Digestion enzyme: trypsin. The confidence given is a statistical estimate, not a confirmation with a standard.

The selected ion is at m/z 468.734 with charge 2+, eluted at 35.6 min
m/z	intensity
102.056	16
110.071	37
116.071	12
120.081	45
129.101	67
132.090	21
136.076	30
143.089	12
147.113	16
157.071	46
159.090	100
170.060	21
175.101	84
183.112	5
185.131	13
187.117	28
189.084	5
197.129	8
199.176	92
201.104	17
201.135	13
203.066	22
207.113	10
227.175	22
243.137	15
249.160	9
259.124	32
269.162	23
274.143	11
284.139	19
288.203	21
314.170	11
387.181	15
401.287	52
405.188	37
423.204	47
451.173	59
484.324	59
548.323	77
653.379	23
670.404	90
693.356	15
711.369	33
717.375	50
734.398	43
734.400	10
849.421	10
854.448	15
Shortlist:
  SDWM(+15.99)LIR | 50%
  SDWM(+15.99)LLR | 50%
What each peak is, assuming the first: 159.090 -> immonium W; 203.066 -> b2+; 288.203 -> y2+; 401.287 -> y3+; 484.324 -> y4-CH4SO+; 548.323 -> y4+; 670.404 -> y5-CH4SO+; 717.375 -> y5-NH3+; 734.400 -> y5+; 849.421 -> y6+